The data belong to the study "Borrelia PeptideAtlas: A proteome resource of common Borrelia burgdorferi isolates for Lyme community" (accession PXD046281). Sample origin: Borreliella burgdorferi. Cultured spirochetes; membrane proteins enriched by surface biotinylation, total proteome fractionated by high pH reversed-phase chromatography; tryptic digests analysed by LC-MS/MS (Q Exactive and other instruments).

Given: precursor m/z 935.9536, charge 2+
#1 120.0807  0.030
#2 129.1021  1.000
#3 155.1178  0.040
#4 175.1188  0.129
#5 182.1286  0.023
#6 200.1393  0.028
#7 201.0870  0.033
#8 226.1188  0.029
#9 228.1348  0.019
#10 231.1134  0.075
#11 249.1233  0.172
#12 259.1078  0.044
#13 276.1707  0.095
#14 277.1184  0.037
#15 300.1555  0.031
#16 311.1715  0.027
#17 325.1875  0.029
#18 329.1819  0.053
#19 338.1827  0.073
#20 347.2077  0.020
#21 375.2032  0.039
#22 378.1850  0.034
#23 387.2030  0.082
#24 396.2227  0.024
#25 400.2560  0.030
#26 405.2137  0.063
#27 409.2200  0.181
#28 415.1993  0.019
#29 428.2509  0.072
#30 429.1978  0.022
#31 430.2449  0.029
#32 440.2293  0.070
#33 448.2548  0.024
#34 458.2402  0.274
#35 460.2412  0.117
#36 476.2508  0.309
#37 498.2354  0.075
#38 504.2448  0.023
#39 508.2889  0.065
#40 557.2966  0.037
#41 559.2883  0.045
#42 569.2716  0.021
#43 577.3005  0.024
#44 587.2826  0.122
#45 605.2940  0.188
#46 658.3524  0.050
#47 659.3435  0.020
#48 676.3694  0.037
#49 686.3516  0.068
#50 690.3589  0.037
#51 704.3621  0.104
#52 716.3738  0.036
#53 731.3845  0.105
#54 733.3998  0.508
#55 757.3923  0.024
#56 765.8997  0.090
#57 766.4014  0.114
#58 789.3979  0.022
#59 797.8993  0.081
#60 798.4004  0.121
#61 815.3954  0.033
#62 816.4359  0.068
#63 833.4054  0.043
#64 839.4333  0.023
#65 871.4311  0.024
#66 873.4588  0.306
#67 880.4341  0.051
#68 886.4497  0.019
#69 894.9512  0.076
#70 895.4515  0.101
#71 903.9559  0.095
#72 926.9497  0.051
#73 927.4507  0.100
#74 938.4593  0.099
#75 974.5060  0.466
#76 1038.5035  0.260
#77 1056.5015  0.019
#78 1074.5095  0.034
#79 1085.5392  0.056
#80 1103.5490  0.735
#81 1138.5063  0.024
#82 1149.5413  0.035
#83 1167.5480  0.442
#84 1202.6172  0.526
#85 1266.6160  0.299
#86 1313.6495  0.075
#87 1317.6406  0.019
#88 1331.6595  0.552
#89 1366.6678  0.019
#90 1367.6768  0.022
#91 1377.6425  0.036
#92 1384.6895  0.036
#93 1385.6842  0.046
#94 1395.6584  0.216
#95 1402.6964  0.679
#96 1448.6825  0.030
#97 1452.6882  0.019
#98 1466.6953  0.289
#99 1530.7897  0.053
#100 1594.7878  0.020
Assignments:
175.1188,y1 +R
338.1827,y2 +Y
409.2200,y3 +A
508.2889,y4 +V
733.3998,y6 +PQ
880.4341,y7 +M[Oxidation]
1038.5035,y9 +TG
1167.5480,y10 +E
1266.6160,y11 +V
1395.6584,y12 +E
1466.6953,y13 +A
1594.7878,y14 +K
797.8993,y14++
871.4311,y15++ +F
277.1184,b2 +EF
405.2137,b3 +K
476.2508,b4 +A
605.2940,b5 +E
704.3621,b6 +V
833.4054,b7 +E
1138.5063,b10 +TGM[Oxidation]
716.3738,y6-NH3
816.4359,y7-CH4SO
873.4588,y8-CH4SO
974.5060,y9-CH4SO
1103.5490,y10-CH4SO
1149.5413,y10-H2O
1202.6172,y11-CH4SO
1331.6595,y12-CH4SO
1377.6425,y12-H2O
1402.6964,y13-CH4SO
1448.6825,y13-H2O
1530.7897,y14-CH4SO
765.8997,y14-CH4SO++
839.4333,y15-CH4SO++
259.1078,b2-H2O
387.2030,b3-H2O
458.2402,b4-H2O
587.2826,b5-H2O
686.3516,b6-H2O
815.3954,b7-H2O
1074.5095,b10-CH4SO
249.1233,a2
448.2548,a4
577.3005,a5
676.3694,a6
903.9559,p-CH4SO++
926.9497,p-H2O++
300.1555,int(AEV)
311.1715,int(KAE-H2O)
325.1875,int(PQV)
329.1819,int(KAE)
347.2077,int(FKA)
396.2227,int(PQVA)
428.2509,int(KAEV)
429.1978,int(AEVE)
559.2883,int(PQVAY)
120.0807,imm F
766.4014,y14-CH4SO++ M+1
798.4004,y14++ M+1
927.4507,p-H2O++ M+1
Potential peptides: {"EFKAEVETGM[Oxidation]PQVAYR": 0.99}
Matched intensity: 76%
Bond coverage: 13 of 15
Neutral mass: 1869.893 Da
Stretches of unproven order: T8-G9, P11-Q12